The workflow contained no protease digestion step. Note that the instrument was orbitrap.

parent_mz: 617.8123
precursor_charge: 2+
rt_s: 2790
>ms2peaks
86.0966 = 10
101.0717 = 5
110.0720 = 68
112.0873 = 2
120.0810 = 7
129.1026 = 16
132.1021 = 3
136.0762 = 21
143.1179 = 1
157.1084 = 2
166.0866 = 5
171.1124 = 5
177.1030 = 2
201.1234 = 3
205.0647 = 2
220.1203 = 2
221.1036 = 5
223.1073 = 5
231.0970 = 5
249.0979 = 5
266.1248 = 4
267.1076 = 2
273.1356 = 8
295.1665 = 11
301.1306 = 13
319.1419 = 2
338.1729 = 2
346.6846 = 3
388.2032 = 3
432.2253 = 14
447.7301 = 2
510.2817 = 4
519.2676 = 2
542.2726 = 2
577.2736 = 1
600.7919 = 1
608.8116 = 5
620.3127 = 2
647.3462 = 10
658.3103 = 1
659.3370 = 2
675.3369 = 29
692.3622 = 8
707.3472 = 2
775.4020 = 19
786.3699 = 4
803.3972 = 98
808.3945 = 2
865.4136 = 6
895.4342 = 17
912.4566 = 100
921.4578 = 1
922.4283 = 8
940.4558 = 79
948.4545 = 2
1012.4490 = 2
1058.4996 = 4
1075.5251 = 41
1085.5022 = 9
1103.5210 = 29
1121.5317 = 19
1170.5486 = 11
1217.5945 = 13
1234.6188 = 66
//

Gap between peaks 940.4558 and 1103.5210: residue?
The gap amounts to 163.0652; the matching residue is tyrosine (Y) at residue mass 163.0633.

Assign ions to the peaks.
132.10: y1 +L | 295.17: y2 +Y | 432.23: y3 +H | 675.34: b5 | 338.17: b5^2 | 803.40: b6 +Q | 940.46: b7 +H | 1103.52: b8 +Y | 542.27: y4-H2O | 658.31: b5-NH3 | 786.37: b6-NH3 | 1085.50: b8-H2O | 647.35: a5 | 775.40: a6 | 912.46: a7 | 1075.53: a8 | 608.81: p-H2O^2 | 1234.62: p | 266.12: internal-HQ | 273.14: internal-HY-CO | 301.13: internal-HY | 86.10: immonium L/I | 101.07: immonium Q | 110.07: immonium H | 112.09: immonium R-NH3 | 120.08: immonium F | 136.08: immonium Y

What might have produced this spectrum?
#1 RSFFHQHYL [99%]

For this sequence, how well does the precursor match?
Since the calculated m/z is 617.8094, the error works out to +4.6 ppm.

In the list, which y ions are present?
y1, y2 and y3.

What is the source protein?
Large proline-rich protein BAG6 (BAG6, P46379), residues 786 to 794.